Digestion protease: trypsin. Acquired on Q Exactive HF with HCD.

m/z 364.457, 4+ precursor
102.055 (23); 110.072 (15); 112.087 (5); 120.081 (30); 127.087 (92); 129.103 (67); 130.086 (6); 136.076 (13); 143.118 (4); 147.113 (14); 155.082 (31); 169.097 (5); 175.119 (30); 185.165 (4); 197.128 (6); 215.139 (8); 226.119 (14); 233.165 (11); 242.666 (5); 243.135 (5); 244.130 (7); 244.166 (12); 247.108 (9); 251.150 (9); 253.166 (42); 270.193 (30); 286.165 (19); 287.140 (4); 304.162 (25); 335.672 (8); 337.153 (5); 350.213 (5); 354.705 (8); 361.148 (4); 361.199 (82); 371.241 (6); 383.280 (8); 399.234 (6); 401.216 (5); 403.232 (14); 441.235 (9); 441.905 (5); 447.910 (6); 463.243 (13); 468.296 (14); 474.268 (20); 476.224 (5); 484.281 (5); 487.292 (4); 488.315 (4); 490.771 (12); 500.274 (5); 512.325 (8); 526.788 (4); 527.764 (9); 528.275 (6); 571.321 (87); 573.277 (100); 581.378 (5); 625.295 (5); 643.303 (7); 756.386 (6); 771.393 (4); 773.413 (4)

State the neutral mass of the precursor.
1453.799 Da, obtained as 4 × (m/z − 1.00728).

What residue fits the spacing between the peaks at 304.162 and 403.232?
Subtraction gives 99.070, which matches the residue mass of valine (V) (99.068).

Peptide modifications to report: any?
No, none.

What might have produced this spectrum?
#1 LRLEEDKPAVER, high

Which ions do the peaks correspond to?
- imm E, 102.06
- imm R-NH3, 112.09
- b2-NH3^2, 127.09
- int(PA), 169.10
- y1, 175.12
- int(LE-CO), 215.14
- int(LE), 243.14
- int(DK), 244.13
- b2-NH3, 253.17
- b2, 270.19
- y5^2, 286.17
- y2-NH3, 287.14
- y2, 304.16
- y6^2, 350.21
- b3, 383.28
- int(RLE), 399.23
- y3, 403.23
- y11^3, 447.91
- y8-H2O^2, 463.24
- y4, 474.27
- b4, 512.33
- b9^2, 526.79
- y9-H2O^2, 527.76
- int(RLEE), 528.28
- y5, 571.32
- b6, 756.39

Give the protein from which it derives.
U3 small nucleolar RNA-associated protein 18 homolog (UTP18, Q9Y5J1), residues 78 to 89.

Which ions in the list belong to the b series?
b2, b3, b4, b6 and b9.

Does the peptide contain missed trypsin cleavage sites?
The number of missed sites is 1: after R2.

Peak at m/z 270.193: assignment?
Assignment for m/z 270.193: b2, i.e. the first 2 residues (LR), charge 1+.